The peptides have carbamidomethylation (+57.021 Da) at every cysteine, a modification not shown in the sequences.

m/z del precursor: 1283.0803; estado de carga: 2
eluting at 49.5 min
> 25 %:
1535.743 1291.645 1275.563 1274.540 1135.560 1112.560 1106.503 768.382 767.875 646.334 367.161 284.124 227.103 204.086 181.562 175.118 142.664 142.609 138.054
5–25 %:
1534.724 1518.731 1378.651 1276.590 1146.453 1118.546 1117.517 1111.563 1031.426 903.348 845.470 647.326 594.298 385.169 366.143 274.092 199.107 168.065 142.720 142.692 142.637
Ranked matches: {"GAPEGTVCGSDGADYPGECQLLRR": "about even"}
Measured neutral mass: 2564.146 Da
Marked peaks:
175.118  y1+
845.470  y6+
1291.645  y10+
1534.724  y13+
767.875  y13++
1031.426  b11+
1111.563  y9-NH3+
594.298  b7-H2O+
1274.540  precursor-NH3++
284.124  internal PEG
385.169  internal PEGT
768.382  y13++ 13C
1112.560  y9-NH3+ 13C

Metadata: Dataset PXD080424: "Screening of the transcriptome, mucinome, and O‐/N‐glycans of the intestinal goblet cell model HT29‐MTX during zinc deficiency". The sample comes from Homo sapiens. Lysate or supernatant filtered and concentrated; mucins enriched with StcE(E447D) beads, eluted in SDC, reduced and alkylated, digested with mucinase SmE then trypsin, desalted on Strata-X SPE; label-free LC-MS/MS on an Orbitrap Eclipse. Digestion: trypsin. Instrument: Orbitrap Eclipse (fragmentation by HCD).